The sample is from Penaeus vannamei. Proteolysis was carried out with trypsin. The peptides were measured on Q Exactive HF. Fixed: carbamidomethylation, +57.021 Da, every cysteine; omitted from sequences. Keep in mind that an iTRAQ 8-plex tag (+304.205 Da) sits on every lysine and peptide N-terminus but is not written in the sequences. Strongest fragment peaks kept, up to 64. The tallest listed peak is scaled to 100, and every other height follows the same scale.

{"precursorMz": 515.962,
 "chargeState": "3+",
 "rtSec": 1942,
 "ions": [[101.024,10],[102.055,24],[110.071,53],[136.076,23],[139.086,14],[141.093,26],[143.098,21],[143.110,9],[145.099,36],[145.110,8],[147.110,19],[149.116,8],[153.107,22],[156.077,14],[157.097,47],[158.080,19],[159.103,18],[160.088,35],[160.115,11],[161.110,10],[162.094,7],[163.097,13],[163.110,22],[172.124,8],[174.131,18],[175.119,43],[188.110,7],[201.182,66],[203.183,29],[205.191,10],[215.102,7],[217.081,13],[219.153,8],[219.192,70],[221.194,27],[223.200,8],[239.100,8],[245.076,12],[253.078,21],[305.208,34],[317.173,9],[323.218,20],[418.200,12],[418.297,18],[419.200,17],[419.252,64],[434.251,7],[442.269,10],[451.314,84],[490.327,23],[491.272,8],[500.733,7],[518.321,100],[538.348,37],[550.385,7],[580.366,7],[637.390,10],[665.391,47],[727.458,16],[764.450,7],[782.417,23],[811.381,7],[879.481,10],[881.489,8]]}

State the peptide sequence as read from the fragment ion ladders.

The 3+ precursor ion, m/z 515.962, has neutral mass 1544.864 Da.

Take water plus a proton (19.018) as the start and read the y series from the C-terminus:
y1 451.314: +432.296 = K(+304.21)
y2 538.348: +87.034 = S
y4 782.417: +244.069 = possibly D + E, or M(+15.99) + P (order not shown)
y5 881.489: +99.072 = V
Interval from the last y ion to the full peptide (MH+): 664.38 = a gap that this step does not resolve

Series: b; read from: N-terminus; start: a proton (1.007):
b1 419.252: +418.245 = N with the terminal +304.21
b2 518.321: +99.069 = V
b3 665.391: +147.070 = F
b4 764.450: +99.059 = V
b5 879.481: +115.031 = D
What is left from the last b ion to MH+ less water: 648.38 = a gap that this step does not resolve

Between the cleavages of b 879.481 and y 538.348, by the precursor mass: 129.05 = E

The peptide that matches is NVFVDESK, with a calculated mass of 1544.866 Da.

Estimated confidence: very high
Explained peaks:
- 451.314: y1+
- 538.348: y2+
- 782.417: y4+
- 881.489: y5+
- 419.252: b1+
- 518.321: b2+
- 665.391: b3+
- 764.450: b4+
- 879.481: b5+
- 490.327: a2+
- 637.390: a3+
- 102.055: immonium E
- 305.208: intact tag